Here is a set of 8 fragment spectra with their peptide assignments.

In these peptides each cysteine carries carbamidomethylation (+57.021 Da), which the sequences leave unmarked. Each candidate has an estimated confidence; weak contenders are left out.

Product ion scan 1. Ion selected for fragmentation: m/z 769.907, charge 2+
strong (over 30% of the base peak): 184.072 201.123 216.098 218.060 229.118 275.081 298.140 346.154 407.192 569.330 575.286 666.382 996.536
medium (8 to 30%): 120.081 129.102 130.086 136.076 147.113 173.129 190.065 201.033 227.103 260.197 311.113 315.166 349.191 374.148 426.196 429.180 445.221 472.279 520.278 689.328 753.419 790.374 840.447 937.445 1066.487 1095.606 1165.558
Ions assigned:
129.10  y1-H2O
130.09  y1-NH3
147.11  y1
201.12  a2
216.10  internal SQ
229.12  b2
260.20  y2
298.14  b3-H2O
315.17  internal SQV
407.19  internal PPPD
426.20  b4-H2O
472.28  y4
520.28  internal PPPDI
569.33  y5
666.38  y6
753.42  y7
840.45  y8
996.54  y10
1095.61  y11
Putative peptide: DLSQVGVSSPPPDIK [99%]
Modified residues: none | Calculated mass: 1537.7988 Da | Neutral mass: 1537.799 Da

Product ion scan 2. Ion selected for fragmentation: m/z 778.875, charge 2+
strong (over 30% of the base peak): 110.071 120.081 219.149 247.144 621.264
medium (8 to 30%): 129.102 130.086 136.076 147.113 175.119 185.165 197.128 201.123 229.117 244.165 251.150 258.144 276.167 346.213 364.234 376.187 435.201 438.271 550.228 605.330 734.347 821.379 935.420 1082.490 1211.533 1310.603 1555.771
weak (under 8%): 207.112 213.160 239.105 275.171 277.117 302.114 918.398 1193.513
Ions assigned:
120.08  imm F
129.10  y1-H2O
130.09  y1-NH3
147.11  y1
201.12  internal SI
219.15  a2
229.12  internal VE
247.14  b2
258.14  y2-NH3
275.17  y2
277.12  internal EF
346.21  b3
376.19  internal FVE
435.20  y3
550.23  y4
621.26  y5
734.35  y6
821.38  y7
918.40  y8-NH3
935.42  y8
1082.49  y9
1193.51  y10-H2O
1211.53  y10
1310.60  y11
Putative peptide: VFVEFNSIADCQK [99%]
Modified residues: only the fixed ones | Calculated mass: 1555.7341 Da | Neutral mass: 1555.735 Da

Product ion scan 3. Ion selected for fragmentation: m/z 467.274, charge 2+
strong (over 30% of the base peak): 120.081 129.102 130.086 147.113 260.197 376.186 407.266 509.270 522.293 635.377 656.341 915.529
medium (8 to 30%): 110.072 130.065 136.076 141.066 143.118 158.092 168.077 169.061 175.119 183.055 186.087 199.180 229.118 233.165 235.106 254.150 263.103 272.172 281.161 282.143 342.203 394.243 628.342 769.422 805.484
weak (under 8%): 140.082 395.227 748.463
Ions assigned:
120.08  imm F
129.10  y1-H2O
130.09  y1-NH3
147.11  y1
158.09  a2
168.08  b2-H2O
169.06  b2-NH3
186.09  b2
229.12  internal LD
235.11  internal DF-CO
260.20  y2
263.10  internal DF
281.16  b3-H2O
282.14  b3-NH3
342.20  internal LLD
376.19  internal LDF
394.24  b4-H2O
395.23  b4-NH3
407.27  y3
509.27  b5-H2O
522.29  y4
635.38  y5
656.34  b6-H2O
748.46  y6
769.42  b7-H2O
805.48  y7
Putative peptide: QGLLDFLK [99%]
Modified residues: none | Calculated mass: 932.5331 Da | Neutral mass: 932.533 Da

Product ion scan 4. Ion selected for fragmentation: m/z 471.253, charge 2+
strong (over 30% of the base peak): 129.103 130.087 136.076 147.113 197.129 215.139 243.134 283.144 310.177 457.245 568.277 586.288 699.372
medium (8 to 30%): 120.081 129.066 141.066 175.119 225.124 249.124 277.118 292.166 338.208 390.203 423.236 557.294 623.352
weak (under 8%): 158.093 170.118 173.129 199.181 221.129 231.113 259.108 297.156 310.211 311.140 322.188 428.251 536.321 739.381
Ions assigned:
120.08  imm F
129.10  y1-H2O
130.09  y1-NH3
136.08  imm Y
147.11  y1
215.14  a2
225.12  b2-H2O
243.13  b2
249.12  internal EF-CO
259.11  internal EF-H2O
277.12  internal EF
283.14  internal FY-CO
292.17  y2-H2O
310.18  y2
311.14  internal FY
338.21  b3-H2O
390.20  internal LEF
457.25  y3
568.28  y4-H2O
586.29  y4
699.37  y5
Putative peptide: ELLEFYK [99%]
Modified residues: none | Calculated mass: 940.4906 Da | Neutral mass: 940.491 Da

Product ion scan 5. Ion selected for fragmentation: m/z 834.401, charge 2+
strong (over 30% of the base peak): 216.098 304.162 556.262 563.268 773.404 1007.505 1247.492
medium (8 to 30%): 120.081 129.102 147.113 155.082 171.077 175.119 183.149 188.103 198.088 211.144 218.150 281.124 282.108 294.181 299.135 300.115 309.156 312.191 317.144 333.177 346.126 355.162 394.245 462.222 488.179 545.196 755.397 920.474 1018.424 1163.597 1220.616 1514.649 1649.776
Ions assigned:
120.08  imm F
129.10  y1-H2O
147.11  y1
183.15  internal PI-CO
188.10  a2
198.09  b2-H2O
211.14  internal PI
216.10  b2
218.15  y2
294.18  internal PIT-H2O
299.14  b3-H2O
312.19  internal PIT
317.14  b3
333.18  y3
346.13  internal TED
462.22  y4
488.18  b5-NH3
556.26  internal PITED
563.27  y5
755.40  y7-H2O
773.40  y7
920.47  y8
1007.51  y9
1163.60  y11
1220.62  y12
Putative peptide: QSTMGGVSFPITEDAK [99%]
Modified residues: none | Calculated mass: 1666.7872 Da | Neutral mass: 1666.787 Da

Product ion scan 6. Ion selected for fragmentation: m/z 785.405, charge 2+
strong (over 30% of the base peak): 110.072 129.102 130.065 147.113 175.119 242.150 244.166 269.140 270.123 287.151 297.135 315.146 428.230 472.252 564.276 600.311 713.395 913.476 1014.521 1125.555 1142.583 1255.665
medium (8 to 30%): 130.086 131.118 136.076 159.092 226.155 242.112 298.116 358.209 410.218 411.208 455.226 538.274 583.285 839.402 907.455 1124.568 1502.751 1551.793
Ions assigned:
129.10  y1-H2O
130.09  y1-NH3
147.11  y1
159.09  imm W
226.16  y2-H2O
242.15  internal LQ
244.17  y2
287.15  a2
297.14  b2-H2O
298.12  b2-NH3
315.15  b2
358.21  y3
410.22  b3-H2O
411.21  b3-NH3
428.23  b3
455.23  y4-NH3
472.25  y4
538.27  b4-H2O
583.29  y5-NH3
600.31  y5
713.40  y6
839.40  b7-H2O
913.48  y8
1014.52  y9
1124.57  y10-H2O
1125.56  y10-NH3
1142.58  y10
1255.67  y11
Putative peptide: QWLQTEALQNNPK [99%]
Modified residues: none | Calculated mass: 1568.7947 Da | Neutral mass: 1568.795 Da

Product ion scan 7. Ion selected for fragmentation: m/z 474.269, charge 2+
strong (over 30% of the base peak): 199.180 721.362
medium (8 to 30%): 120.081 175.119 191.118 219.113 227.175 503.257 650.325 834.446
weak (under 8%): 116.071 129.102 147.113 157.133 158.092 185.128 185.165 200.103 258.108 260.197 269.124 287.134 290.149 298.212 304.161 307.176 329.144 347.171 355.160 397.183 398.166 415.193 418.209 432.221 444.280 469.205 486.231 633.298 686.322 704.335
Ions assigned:
120.08  imm F
157.13  internal IA-CO
158.09  y1-NH3
175.12  y1
185.13  internal IA
191.12  internal AF-CO
199.18  a2
200.10  internal AQ
219.11  internal AF
227.18  b2
258.11  internal QE
287.13  y2-NH3
290.15  internal AFA
298.21  b3
304.16  y2
329.14  internal AQE
347.17  internal FAQ
415.19  y3-NH3
418.21  internal AFAQ
432.22  y3
486.23  y4-NH3
503.26  y4
633.30  y5-NH3
650.33  y5
704.34  y6-NH3
721.36  y6
834.45  y7
Putative peptide: LIAFAQER [99%]
Modified residues: none | Calculated mass: 946.5236 Da | Neutral mass: 946.523 Da

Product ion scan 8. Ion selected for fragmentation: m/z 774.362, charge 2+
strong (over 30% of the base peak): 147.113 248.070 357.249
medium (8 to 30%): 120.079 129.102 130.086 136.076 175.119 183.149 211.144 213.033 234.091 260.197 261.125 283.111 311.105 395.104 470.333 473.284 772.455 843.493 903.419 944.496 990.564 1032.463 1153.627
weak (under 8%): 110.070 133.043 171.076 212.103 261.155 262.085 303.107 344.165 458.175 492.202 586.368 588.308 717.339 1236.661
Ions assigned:
120.08  imm F
129.10  y1-H2O
130.09  y1-NH3
133.04  imm C(cam)
136.08  imm Y
147.11  y1
183.15  internal LP-CO
211.14  internal LP
248.07  b2
260.20  y2
283.11  internal M[Oxidation]Y-CO
311.11  internal M[Oxidation]Y
357.25  y3
395.10  b3
458.18  internal M[Oxidation]YF
470.33  y4
772.46  y7
843.49  y8
990.56  y9
1153.63  y10
1236.66  y11-CH4SO
Putative peptide: SCM[Oxidation]YFASNTLPLK [99%]
Modified residues: oxidation on M3 | Calculated mass: 1546.7160 Da | Neutral mass: 1546.709 Da

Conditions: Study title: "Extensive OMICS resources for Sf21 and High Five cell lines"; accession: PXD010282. The study's record names Spodoptera frugiperda and Trichoplusia ni. Proteins were proteolysed with trypsin. These are deconvoluted peaks, so an ion of higher charge, the precursor included, can appear at its 1+ m/z.